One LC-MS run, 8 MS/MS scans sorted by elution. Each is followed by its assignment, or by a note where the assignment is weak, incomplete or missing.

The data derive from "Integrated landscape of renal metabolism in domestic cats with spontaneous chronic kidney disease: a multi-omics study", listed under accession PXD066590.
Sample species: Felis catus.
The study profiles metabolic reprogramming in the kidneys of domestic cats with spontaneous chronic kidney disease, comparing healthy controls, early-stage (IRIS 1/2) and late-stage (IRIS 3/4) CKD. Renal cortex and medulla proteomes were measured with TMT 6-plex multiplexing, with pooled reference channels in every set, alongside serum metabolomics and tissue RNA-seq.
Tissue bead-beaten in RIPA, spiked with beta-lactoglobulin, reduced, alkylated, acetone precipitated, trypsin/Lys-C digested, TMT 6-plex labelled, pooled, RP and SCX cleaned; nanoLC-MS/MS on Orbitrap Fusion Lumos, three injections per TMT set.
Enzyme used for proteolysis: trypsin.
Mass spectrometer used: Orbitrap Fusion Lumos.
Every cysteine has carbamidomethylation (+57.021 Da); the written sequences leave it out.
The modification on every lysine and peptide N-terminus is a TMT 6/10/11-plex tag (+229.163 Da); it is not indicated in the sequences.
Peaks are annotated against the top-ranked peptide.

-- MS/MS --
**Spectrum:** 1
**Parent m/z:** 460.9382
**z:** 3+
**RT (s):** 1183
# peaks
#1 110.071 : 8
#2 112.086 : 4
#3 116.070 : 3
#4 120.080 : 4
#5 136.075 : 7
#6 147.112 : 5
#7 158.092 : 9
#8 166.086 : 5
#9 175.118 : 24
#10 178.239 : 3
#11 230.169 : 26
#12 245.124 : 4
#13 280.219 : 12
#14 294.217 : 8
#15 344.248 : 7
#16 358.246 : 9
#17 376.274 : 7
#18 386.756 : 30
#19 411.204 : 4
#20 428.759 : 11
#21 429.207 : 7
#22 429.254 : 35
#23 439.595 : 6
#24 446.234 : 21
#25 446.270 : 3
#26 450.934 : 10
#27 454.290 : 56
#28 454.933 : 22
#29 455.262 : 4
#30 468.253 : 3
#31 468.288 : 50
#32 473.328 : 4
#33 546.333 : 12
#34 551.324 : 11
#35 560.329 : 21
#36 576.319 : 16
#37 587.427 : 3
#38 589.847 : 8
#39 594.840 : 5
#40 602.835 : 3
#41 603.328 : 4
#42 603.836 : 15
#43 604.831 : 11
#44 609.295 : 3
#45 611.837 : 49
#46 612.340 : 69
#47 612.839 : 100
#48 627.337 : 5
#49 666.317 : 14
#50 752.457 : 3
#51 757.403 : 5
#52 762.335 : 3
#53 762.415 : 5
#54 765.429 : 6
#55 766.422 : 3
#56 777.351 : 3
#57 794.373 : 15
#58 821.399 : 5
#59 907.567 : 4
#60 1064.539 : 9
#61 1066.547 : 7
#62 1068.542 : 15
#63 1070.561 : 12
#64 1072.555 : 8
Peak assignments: y1 (175.12) | y4 (446.23) | y5 (609.30) | y6 (666.32) | y7 (794.37) | b1 (587.43) | b1 2+ (294.22) | b2 2+ (358.25) | b3 2+ (386.76) | b4 2+ (468.29) | b6 2+ (560.33) | y1-NH3 (158.09) | y2-NH3 (245.12) | y4-NH3 (429.21) | y7-NH3 (777.35) | b6-H2O 2+ (551.32) | b7-H2O 2+ (594.84) | p-H2O 3+ (454.93) | p-NH3 3+ (455.26) | imm R-NH3 (112.09) | imm Y (136.08) | intact tag (230.17)
Putative IDs:
1) KQGYPSSR	high
Modified residues: only the fixed ones | Elemental formula: C55[13C]8H103N15[15N]2O17 | Organism: Felis catus

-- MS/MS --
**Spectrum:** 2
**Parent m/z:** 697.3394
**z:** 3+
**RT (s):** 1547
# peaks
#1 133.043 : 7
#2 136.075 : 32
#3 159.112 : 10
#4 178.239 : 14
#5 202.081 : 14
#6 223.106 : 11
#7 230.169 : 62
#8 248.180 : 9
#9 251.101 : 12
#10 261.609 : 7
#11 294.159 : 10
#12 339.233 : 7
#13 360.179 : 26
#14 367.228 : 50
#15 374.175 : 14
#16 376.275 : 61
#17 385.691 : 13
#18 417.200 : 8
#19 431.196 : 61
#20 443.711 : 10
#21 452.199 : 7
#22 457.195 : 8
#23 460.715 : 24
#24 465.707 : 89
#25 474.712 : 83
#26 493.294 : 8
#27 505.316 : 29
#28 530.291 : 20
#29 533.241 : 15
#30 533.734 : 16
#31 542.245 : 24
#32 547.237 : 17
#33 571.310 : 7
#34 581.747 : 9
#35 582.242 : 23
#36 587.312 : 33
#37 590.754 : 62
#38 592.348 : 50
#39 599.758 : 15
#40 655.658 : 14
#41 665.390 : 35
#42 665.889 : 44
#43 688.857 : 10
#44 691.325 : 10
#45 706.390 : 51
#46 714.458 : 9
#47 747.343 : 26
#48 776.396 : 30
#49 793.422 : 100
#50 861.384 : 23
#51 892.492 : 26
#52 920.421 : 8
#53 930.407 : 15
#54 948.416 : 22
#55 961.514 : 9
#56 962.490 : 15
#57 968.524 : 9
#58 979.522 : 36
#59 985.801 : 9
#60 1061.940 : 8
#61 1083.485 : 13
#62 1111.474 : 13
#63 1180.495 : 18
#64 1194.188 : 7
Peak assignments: y1 (376.28) | y2 (505.32) | y3 (592.35) | y4 (706.39) | y5 (793.42) | y6 (892.49) | y7 (979.52) | b1 (367.23) | b2 (530.29) | b3 (587.31) | b3 2+ (294.16) | b4 (747.34) | b4 2+ (374.18) | b5 (861.38) | b5 2+ (431.20) | b6 (948.42) | b6 2+ (474.71) | b7 (1111.47) | b8 2+ (599.76) | y5-NH3 (776.40) | y7-H2O (961.51) | y7-NH3 (962.49) | b6-H2O (930.41) | b6-H2O 2+ (465.71) | b7-H2O 2+ (547.24) | b8-H2O (1180.50) | b8-H2O 2+ (590.75) | a1 (339.23) | a6 (920.42) | a7 (1083.49) | NS internal (202.08) | SY-CO internal (223.11) | SY internal (251.10) | imm C(cam) (133.04) | imm Y (136.08) | intact tag (230.17)
Putative IDs:
1) HYGCNSYSVSNSEK	high
Modified residues: only the fixed ones | Elemental formula: C83[13C]8H138N22[15N]2O30S | Organism: Felis catus

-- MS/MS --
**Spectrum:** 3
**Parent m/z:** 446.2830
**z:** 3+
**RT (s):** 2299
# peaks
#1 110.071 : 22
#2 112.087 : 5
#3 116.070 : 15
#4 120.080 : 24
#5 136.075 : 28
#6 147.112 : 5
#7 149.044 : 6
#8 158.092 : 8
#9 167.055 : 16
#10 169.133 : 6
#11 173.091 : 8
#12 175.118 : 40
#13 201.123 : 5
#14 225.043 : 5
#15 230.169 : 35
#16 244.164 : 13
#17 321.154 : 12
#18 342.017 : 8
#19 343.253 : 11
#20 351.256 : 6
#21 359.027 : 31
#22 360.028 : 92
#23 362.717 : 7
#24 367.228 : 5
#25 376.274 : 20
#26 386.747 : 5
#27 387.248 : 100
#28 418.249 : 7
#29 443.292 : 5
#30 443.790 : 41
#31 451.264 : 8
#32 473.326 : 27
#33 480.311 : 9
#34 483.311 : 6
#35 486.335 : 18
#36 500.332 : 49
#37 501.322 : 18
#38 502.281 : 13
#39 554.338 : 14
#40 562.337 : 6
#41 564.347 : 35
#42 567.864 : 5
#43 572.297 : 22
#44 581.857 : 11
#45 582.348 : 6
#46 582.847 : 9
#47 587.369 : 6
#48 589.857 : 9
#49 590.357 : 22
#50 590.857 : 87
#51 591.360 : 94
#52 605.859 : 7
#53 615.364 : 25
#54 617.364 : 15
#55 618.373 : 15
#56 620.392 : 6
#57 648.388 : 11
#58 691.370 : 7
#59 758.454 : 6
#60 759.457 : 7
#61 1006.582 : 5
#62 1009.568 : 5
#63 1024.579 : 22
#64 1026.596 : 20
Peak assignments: y1 (175.12) | y3 (451.26) | y4 (564.35) | b3 2+ (387.25) | b4 2+ (443.79) | b5 2+ (500.33) | b6 2+ (581.86) | y1-NH3 (158.09) | y2-NH3 (321.15) | imm R-NH3 (112.09) | imm Y (136.08) | intact tag (230.17)
Putative IDs:
1) AKDILYR	low
2) AKDLLYR	low
Mass alone cannot separate the I and L versions.

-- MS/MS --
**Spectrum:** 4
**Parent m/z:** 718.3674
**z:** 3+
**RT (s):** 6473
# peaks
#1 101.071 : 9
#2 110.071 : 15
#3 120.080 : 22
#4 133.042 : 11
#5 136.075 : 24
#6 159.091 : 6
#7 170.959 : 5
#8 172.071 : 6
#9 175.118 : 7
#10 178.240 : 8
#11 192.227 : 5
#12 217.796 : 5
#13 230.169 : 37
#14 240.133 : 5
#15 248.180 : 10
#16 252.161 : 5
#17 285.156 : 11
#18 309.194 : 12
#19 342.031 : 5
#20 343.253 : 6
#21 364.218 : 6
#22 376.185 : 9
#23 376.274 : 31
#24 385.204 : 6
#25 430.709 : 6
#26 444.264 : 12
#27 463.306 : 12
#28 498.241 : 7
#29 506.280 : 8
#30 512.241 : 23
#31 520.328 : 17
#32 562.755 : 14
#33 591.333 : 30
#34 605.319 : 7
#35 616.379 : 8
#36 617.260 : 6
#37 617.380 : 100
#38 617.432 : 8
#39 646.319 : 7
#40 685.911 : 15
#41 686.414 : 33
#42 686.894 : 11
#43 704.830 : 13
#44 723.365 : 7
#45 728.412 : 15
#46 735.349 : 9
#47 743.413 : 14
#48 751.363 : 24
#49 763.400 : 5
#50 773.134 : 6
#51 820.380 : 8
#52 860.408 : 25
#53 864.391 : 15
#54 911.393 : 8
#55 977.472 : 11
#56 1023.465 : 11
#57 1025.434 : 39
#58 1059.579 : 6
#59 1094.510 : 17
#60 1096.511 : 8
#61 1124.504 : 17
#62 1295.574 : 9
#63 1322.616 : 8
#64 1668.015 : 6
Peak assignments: y1 (376.27) | y2 (463.31) | y3 (520.33) | y4 (617.38) | y4 2+ (309.19) | b2 (444.26) | b3 (591.33) | b4 (751.36) | b5 (911.39) | b6 (1025.43) | b7 (1124.50) | b9 (1295.57) | y5-NH3 (728.41) | y5-H2O 2+ (364.22) | a4 (723.37) | a7 (1096.51) | GN internal (172.07) | GNL internal (285.16) | imm Q (101.07) | imm F (120.08) | imm C(cam) (133.04) | intact tag (230.17)
Putative IDs:
1) DVFCCNVGNLQPGSK	high
Modified residues: only the fixed ones | Elemental formula: C86[13C]8H151N23[15N]2O28S2 | Organism: Felis catus

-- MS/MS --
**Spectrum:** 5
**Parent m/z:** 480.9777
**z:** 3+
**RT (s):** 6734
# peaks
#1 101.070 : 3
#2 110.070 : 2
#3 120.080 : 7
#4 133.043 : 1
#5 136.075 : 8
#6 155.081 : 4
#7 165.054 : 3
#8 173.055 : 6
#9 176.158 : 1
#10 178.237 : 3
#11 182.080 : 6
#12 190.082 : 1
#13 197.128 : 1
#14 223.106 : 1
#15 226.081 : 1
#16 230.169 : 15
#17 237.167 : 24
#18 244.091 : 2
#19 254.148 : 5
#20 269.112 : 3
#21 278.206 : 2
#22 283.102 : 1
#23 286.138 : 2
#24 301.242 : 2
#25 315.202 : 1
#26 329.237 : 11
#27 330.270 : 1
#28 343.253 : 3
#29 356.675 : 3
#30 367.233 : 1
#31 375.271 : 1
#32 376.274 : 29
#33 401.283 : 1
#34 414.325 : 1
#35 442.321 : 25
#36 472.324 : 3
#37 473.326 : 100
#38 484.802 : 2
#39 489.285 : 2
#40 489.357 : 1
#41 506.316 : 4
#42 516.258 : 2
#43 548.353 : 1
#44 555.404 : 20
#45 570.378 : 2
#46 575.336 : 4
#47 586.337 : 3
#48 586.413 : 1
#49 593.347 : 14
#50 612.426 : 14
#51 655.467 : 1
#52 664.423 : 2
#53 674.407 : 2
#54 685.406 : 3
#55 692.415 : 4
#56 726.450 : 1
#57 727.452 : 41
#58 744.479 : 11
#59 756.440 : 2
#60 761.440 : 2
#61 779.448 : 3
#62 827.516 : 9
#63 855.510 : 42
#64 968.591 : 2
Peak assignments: y1 (376.27) | y2 (473.33) | y2 2+ (237.17) | y3 (586.41) | b1 (329.24) | b2 (442.32) | b3 (555.40) | b4 (612.43) | b5 (727.45) | b6 (855.51) | b7 (968.59) | a1 (301.24) | a2 (414.33) | a6 (827.52) | GD internal (173.06) | DQ internal (244.09) | LGD internal (286.14) | imm Q (101.07) | intact tag (230.17)
Putative IDs:
1) VLLGDQIPK	high
Modified residues: only the fixed ones | Elemental formula: C61[13C]8H119N13[15N]2O17 | Organism: Felis catus

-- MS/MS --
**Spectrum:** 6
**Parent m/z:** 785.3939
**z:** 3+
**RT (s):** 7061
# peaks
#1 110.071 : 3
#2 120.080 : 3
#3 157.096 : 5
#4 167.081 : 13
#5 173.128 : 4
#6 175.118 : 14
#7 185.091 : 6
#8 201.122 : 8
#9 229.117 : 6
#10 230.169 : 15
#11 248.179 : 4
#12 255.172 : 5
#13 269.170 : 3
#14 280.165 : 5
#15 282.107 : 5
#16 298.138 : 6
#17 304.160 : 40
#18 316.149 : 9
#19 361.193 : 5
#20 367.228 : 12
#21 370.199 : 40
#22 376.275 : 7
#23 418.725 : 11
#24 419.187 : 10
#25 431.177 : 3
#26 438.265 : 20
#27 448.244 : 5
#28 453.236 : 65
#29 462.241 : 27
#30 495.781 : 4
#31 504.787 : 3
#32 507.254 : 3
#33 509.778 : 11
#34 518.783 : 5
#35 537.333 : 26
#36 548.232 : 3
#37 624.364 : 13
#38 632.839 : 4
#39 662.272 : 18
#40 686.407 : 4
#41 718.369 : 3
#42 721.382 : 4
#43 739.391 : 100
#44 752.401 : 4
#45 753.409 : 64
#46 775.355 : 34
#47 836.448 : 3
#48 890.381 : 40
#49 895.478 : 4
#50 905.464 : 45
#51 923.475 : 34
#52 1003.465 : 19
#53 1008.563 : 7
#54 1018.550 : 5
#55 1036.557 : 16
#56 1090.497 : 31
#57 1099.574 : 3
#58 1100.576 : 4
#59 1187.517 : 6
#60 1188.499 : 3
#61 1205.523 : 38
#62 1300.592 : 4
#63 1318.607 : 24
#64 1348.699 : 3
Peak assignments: y1 (175.12) | y2 (304.16) | y3 (419.19) | y4 (548.23) | y5 (662.27) | y6 (775.36) | y7 (890.38) | y8 (1003.47) | y9 (1090.50) | y10 (1205.52) | y11 (1318.61) | b1 (367.23) | b2 (438.27) | b3 (537.33) | b3 2+ (269.17) | b4 (624.36) | b5 (739.39) | b5 2+ (370.20) | b6 (836.45) | b6 2+ (418.73) | b7 (923.48) | b7 2+ (462.24) | b8 (1036.56) | b8 2+ (518.78) | b10 2+ (632.84) | y10-H2O (1187.52) | y10-NH3 (1188.50) | y11-H2O (1300.59) | b5-H2O (721.38) | b5-H2O 2+ (361.19) | b7-H2O (905.46) | b7-H2O 2+ (453.24) | b8-H2O (1018.55) | b8-H2O 2+ (509.78) | a7 (895.48) | a8 (1008.56) | PS-CO internal (157.10) | PS-H2O internal (167.08) | SI-CO internal (173.13) | PS internal (185.09) | SI internal (201.12) | LD internal (229.12) | LDS-H2O internal (298.14) | LDS internal (316.15) | DSLD internal (431.18) | imm H (110.07) | intact tag (230.17)
Putative IDs:
1) HAVSDPSILDSLDLNEDER	high
Modified residues: only the fixed ones | Elemental formula: C96[13C]4H161N26[15N]O38 | Organism: Felis catus

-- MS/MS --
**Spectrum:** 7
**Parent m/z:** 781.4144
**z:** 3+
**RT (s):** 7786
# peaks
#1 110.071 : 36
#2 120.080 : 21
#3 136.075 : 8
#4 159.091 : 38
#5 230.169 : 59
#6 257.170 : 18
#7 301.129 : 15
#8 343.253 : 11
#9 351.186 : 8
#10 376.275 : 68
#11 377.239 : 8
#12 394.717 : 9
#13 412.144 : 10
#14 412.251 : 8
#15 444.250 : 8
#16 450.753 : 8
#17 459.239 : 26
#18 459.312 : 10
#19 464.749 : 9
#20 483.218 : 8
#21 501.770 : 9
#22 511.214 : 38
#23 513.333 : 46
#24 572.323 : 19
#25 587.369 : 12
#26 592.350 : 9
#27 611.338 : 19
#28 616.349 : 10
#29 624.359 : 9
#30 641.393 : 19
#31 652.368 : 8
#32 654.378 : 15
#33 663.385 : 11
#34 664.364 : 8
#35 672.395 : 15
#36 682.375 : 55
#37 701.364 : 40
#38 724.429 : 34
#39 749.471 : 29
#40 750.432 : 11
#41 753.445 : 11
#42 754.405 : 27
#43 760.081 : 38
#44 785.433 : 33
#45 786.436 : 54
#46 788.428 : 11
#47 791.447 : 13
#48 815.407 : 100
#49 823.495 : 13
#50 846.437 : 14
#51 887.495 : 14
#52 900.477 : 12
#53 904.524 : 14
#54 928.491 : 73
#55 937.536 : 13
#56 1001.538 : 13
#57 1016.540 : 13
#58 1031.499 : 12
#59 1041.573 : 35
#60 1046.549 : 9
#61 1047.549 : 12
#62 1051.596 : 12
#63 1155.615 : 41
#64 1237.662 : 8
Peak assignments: y1 (376.28) | y2 (513.33) | y2 2+ (257.17) | y3 (641.39) | y4 (788.43) | y4 2+ (394.72) | y5 (887.50) | y5 2+ (444.25) | y6 (1001.54) | b2 (459.24) | b3 (572.32) | b4 (701.36) | b5 (815.41) | b6 (928.49) | b7 (1041.57) | b8 (1155.62) | y3-NH3 (624.36) | y4-CH4SO (724.43) | y5-CH4SO (823.50) | y5-CH4SO 2+ (412.25) | y6-CH4SO (937.54) | y8-CH4SO (1237.66) | p-CH4SO 3+ (760.08) | NW internal (301.13) | imm H (110.07) | imm W (159.09) | intact tag (230.17)
Putative IDs:
1) NDIENILNWNVM[Oxidation]QHK	high
Modified residues: oxidation on M12 | Elemental formula: C97[13C]8H166N26[15N]2O30S | Organism: Felis catus

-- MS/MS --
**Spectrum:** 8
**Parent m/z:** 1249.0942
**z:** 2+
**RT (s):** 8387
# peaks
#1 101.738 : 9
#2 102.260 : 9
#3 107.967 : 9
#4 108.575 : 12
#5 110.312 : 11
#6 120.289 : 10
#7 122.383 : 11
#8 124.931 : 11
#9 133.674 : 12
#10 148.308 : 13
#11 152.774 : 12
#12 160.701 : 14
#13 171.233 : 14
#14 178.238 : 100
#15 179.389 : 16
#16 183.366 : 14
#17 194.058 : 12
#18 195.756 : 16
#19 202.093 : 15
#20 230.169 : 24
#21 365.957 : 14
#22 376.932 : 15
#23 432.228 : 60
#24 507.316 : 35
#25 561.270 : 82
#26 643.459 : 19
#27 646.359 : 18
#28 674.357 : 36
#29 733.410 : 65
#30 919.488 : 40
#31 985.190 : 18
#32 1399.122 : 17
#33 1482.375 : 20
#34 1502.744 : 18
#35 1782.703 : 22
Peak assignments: y2 (507.32) | y4 (733.41) | y5 (919.49) | b2 (432.23) | b3 (561.27) | b4 (674.36) | a4 (646.36) | intact tag (230.17)
Putative IDs:
1) SDELPNQMSMTDWPEMK	fairly high
Modified residues: only the fixed ones | Elemental formula: C101[13C]8H171N23[15N]2O35S3 | Organism: Felis catus